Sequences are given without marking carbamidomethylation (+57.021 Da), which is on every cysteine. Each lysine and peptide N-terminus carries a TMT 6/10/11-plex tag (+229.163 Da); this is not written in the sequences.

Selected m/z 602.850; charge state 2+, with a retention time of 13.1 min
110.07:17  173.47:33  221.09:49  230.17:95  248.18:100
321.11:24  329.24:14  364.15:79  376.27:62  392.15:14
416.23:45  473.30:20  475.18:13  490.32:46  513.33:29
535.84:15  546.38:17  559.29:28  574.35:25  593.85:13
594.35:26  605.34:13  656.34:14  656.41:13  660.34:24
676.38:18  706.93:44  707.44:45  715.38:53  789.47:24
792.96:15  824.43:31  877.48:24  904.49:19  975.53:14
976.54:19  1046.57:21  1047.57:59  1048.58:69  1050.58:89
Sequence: ADLADNK (confidence 0.99)
Formula: C46[13C]8H91N11[15N]2O17
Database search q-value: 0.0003
From protein: Exosome complex protein (CTHT_0013100, G0S1C4)
Taxon: Chaetomium thermophilum
Observed mass: 1203.685 Da
Residues the ladder does not order: none
Fragment annotation: 230.17 (tag ion), 376.27 (y1), 416.23 (b2), 473.30 (y2-17), 490.32 (y2), 593.85 (p-18^2+), 605.34 (y3), 676.38 (y4), 715.38 (b5), 789.47 (y5), 904.49 (y6)

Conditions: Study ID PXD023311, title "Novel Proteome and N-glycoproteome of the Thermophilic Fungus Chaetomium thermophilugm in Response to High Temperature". The sample was sourced from Thermochaetoides thermophila. Recorded for this sample: strain: CGMCC 3.17990; material: mycelium; medium: CCM medium; time: 3 days growth; temperature: 30, 50 and 55 °C mixed in one TMT set; fraction: 8. Protein cleavage by trypsin. Fragmentation was carried out by HCD, with Q Exactive Plus as the instrument.